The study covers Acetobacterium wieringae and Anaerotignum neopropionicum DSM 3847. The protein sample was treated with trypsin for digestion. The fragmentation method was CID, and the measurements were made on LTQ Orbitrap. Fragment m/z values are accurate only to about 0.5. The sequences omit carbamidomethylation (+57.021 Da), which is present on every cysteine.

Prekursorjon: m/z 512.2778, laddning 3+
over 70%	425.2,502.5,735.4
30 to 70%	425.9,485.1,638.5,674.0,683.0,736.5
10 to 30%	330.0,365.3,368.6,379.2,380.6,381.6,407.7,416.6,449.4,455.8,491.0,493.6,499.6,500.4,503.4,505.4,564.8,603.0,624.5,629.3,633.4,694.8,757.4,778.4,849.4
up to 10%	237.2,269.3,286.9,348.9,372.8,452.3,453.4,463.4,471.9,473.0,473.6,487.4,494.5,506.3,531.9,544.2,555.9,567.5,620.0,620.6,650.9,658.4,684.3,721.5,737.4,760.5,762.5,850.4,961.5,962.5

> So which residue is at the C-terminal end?
The residue is lysine (K).

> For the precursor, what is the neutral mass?
That works out to 1533.812 Da: (m/z − 1.00728) × 3.

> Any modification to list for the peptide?
Yes, the peptide has oxidation on M11.

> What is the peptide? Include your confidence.
GIVHHGGVGTM(+15.99)AAAIK 0.99

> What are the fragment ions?
- 237.2: y(5)(2+)
- 330.0: b(7)(2+)
- 379.2: b(8)(2+) or a(4)
- 407.7: b(9)(2+)
- 425.9: b(14)(3+)
- 449.4: b(10)-18(2+)
- 455.8: y(14)(3+)
- 487.4: y(11)-18(2+) or y(15)-18(3+)
- 493.6: y(15)(3+)
- 531.9: b(11)(2+)
- 544.2: b(5)
- 564.8: y(12)(2+)
- 567.5: b(12)(2+)
- 603.0: b(13)(2+)
- 624.5: y(13)-18(2+)
- 629.3: b(14)-18(2+)
- 633.4: y(13)(2+)
- 638.5: b(14)(2+)
- 658.4: b(7)
- 683.0: y(14)(2+)
- 694.8: b(15)(2+)
- 721.5: y(7)
- 757.4: b(8)
- 778.4: y(8)

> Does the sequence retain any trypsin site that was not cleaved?
There are none.

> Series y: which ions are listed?
y5, y7, y8, y12, y13, y14 and y15.